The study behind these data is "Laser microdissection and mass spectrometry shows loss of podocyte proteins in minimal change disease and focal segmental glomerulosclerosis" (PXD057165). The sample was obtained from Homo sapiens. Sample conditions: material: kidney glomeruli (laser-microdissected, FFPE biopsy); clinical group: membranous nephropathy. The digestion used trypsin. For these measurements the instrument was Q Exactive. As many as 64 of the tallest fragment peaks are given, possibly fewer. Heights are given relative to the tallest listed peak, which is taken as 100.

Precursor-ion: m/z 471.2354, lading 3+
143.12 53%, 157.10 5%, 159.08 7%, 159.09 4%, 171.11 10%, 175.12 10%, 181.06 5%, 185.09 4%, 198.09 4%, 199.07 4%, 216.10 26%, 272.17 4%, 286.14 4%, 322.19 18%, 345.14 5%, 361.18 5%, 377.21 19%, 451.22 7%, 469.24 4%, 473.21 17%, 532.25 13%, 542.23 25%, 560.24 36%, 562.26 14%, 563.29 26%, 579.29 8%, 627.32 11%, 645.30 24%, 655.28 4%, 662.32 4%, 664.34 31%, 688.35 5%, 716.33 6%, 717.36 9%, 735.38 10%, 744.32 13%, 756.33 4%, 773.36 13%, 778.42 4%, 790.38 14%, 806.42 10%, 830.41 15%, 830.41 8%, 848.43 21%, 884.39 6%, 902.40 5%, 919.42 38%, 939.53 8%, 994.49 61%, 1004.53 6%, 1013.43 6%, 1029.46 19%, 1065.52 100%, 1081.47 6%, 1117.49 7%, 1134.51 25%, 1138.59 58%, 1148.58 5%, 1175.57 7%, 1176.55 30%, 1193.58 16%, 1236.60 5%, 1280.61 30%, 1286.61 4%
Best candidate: SADPIRQPADEGR
How sure: 90%
Calculated monoisotopic mass: 1410.6852 Da | Mass error: -0.6 ppm | Matched intensity: 12% | Bonds covered: 4 of 12 | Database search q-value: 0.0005 | From protein: Thrombospondin type-1 domain-containing protein 7A (THSD7A, Q9UPZ6) | Protein's organism: Homo sapiens | Observed mass: 1410.684 Da | Order not shown by the fragments: S1-A2, P4-D10, E11-G12
Explained peaks:
175.12 y1+
361.18 y3+
1138.59 y10+
627.32 y11++
159.08 b2+
1236.60 y11-NH3+
848.43 b8-NH3+